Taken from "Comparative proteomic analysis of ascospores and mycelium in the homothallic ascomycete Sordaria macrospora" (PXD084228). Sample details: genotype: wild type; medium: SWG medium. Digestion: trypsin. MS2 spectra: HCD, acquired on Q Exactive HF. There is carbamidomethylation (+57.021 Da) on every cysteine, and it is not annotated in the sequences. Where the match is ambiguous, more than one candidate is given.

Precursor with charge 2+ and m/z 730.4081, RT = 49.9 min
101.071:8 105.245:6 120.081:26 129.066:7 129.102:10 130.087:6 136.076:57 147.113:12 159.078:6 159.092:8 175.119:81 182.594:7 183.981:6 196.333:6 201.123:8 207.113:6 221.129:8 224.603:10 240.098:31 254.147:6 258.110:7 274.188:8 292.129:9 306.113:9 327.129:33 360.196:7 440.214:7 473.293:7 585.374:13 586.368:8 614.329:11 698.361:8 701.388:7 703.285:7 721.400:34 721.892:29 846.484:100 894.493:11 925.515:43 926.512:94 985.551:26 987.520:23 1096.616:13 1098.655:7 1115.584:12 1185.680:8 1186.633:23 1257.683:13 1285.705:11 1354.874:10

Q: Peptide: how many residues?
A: 12 residues in total.

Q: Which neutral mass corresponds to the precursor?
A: Neutral mass = 2 × (m/z − 1.00728) = 1458.802 Da.

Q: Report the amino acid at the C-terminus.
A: The residue is arginine (R).

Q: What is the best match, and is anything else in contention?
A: [Acetyl]-SQSLRPYLQAVR
ID confidence: confident, 99%

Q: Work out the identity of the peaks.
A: {"Q immonium": 101.071, "Y immonium": 136.076, "y1": 175.119, "int(SL)": 201.123, "b2-H2O": 240.098, "b2": 258.110, "y2": 274.188, "b3-H2O": 327.129, "b4-H2O": 440.214, "y5": 586.368, "b5": 614.329, "parent-H2O++": 721.400, "parent-NH3++": 721.892, "y7": 846.484, "y8-NH3": 985.551, "b8": 987.520, "y9-NH3": 1098.655, "b9": 1115.584, "y10-NH3": 1185.680, "b10": 1186.633, "b11": 1285.705}

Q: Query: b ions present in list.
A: b2, b5, b8, b9, b10 and b11.

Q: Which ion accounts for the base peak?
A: The ion observed at m/z 846.484 is y7. It represents the last 7 residues (PYLQAVR), charge 1+.

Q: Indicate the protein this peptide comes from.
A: Actin-related protein 2/3 complex subunit 4 (SMACR_06801, A0A8S8ZJX5), residues 2 to 13.

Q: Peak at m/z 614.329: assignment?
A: That's b5 at m/z 614.329, in other words the first 5 residues (SQSLR), charge 1+.